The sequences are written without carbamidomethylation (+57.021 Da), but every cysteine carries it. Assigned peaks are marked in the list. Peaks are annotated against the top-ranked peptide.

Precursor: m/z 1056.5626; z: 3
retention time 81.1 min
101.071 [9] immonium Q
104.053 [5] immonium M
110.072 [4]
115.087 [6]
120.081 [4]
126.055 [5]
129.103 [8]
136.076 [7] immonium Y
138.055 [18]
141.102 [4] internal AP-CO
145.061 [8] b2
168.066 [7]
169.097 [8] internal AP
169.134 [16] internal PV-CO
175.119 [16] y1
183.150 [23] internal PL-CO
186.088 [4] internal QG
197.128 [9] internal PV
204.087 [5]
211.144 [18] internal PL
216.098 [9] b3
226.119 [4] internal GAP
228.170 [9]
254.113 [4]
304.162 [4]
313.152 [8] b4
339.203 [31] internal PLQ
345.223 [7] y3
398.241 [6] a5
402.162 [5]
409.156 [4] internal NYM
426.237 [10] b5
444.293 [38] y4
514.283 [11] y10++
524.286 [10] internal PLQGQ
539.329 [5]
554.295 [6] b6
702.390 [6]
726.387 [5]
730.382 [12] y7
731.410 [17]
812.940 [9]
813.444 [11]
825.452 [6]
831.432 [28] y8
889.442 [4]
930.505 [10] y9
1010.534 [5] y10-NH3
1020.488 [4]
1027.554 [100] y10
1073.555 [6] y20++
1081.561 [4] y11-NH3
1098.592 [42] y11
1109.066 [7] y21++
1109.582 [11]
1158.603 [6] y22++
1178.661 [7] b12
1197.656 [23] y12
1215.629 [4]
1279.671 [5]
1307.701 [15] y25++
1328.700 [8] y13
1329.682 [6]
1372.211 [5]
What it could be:
* SGAPLQGQLVARPSSINYMVAPVTGNDVGIR, 99%
Mods: none
Elemental formula: C137H227N41O43S
Theoretical neutral mass: 3166.6557 Da
Explained intensity: 76%
Cleavages seen: 19 of 30
Protein's organism: Homo sapiens
Precursor neutral mass: 3166.666 Da
Residues whose order the peaks leave open: S1-G2, G7-L9, P13-Y18, G25-D27, G29-I30

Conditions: The sample was taken from Homo sapiens. The study characterises protein phosphorylation changes in human primary macrophages infected with influenza A virus (H3N2 Udorn) for 6 hours, compared with uninfected cells. Digested lysates were fractionated by strong cation exchange, and the fractions were phosphopeptide-enriched and analysed by LC-MS/MS. Experimental condition: material: primary macrophages; treatment: influenza A virus infection (H3N2 Udorn); time: 6 h; extract: phosphopeptide enrichment (iron affinity); method: Q Exactive positive DDA top10 HCD, 110 min gradient. How were the ions fragmented? By HCD.